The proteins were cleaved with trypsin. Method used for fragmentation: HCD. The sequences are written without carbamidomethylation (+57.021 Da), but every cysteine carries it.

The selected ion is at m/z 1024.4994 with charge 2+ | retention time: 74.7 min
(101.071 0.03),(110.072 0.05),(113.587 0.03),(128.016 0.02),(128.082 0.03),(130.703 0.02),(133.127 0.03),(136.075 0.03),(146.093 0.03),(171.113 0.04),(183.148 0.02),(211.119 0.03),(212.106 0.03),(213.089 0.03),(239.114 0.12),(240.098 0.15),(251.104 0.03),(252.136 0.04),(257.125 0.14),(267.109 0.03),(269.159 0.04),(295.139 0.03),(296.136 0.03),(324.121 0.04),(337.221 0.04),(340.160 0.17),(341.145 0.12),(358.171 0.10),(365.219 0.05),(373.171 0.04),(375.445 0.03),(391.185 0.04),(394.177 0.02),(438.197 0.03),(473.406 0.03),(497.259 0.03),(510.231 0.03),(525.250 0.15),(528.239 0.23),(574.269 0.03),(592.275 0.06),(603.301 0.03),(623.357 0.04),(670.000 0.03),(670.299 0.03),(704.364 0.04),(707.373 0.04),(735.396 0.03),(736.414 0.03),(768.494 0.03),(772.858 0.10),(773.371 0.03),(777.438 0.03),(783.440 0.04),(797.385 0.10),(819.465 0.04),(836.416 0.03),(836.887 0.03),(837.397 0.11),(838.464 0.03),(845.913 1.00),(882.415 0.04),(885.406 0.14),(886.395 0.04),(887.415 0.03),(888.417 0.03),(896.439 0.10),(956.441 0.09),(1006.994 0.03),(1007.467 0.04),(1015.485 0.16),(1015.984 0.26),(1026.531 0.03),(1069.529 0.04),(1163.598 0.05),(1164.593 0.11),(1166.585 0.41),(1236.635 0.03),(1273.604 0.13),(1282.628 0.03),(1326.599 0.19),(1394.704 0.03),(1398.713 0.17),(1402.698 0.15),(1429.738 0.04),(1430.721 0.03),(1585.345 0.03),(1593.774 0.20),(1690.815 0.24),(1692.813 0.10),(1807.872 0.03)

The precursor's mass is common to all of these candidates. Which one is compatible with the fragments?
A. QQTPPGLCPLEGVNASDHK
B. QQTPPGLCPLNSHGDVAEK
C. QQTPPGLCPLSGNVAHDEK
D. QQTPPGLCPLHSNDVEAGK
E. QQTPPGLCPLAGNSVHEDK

The answer is E. Matched b and y ions per candidate: 12 for A, 12 for B, 14 for C, 14 for D and 16 for E.

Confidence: 0.99
Annotation:
m/z 845.913: y16^2
m/z 1166.585: y11
m/z 1015.984: p-NH3^2
m/z 1690.815: y16
m/z 528.239: y4
m/z 1593.774: y15
m/z 1326.599: y12
m/z 340.160: b3-H2O
m/z 1015.485: p-H2O^2
m/z 240.098: b2-NH3
m/z 525.250: int PPGLC
m/z 885.406: y8
m/z 257.125: b2
m/z 239.114: b2-H2O
m/z 341.145: b3-NH3
m/z 837.397: y16-NH3^2
m/z 358.171: b3
m/z 896.439: y17^2
m/z 797.385: y15^2
m/z 956.441: y9
m/z 592.275: b6-NH3
m/z 110.072: imm H
m/z 1163.598: b11
m/z 365.219: int PPGL
m/z 882.415: b8
m/z 373.171: y3-H2O
m/z 171.113: int GL
m/z 252.136: int PPG
m/z 391.185: y3
m/z 1069.529: y10
m/z 704.364: b7-H2O
m/z 267.109: int HE
m/z 438.197: b4-NH3
m/z 101.071: a1
m/z 510.231: y4-H2O